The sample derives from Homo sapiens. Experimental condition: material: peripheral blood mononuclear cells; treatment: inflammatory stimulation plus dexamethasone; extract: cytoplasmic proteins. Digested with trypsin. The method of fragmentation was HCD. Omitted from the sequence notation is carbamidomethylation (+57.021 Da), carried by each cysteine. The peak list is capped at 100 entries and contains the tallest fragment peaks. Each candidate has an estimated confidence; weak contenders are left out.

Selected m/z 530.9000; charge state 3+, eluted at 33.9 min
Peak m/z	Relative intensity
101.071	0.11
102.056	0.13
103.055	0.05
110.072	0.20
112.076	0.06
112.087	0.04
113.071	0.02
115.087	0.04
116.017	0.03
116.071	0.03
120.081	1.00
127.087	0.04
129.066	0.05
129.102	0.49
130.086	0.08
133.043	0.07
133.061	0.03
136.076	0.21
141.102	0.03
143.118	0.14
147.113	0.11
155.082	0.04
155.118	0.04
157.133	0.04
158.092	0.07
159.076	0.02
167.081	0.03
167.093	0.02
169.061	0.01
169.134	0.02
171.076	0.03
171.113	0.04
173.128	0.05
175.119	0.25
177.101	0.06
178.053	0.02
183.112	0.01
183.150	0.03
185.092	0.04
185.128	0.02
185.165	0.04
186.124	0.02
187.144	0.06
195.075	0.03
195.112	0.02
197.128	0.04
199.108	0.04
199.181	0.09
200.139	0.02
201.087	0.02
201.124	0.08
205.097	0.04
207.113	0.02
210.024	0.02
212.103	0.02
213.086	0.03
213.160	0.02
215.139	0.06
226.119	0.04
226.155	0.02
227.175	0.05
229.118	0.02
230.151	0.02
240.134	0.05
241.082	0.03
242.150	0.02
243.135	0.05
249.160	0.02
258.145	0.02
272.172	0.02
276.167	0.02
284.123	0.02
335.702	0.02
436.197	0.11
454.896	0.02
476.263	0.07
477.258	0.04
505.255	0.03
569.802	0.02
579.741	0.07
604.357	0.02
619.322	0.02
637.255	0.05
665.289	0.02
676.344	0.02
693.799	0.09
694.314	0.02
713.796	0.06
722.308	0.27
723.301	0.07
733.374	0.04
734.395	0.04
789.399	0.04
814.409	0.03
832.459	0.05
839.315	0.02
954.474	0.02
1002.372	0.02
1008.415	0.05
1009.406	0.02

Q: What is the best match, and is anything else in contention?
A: FGLDRYQCDCTR
Match probability: 0.99

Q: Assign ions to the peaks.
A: 120.081 F immonium; 722.308 y11 2+; 175.119 y1; 136.076 Y immonium; 101.071 Q immonium; 436.197 y3; 693.799 y10 2+; 579.741 y8 2+; 133.043 C(cam) immonium; 158.092 y1-NH3; 177.101 a2; 713.796 y11-NH3 2+; 637.255 y9 2+; 112.087 R-NH3 immonium; 205.097 b2; 1002.372 y7; 839.315 y6; 276.167 y2

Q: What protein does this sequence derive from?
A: Prostaglandin G/H synthase 1 (PTGS1, P23219), residues 49 to 60.

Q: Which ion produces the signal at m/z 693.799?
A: m/z 693.799 represents y10 2+, namely the last 10 residues (LDRYQCDCTR), charge 2+.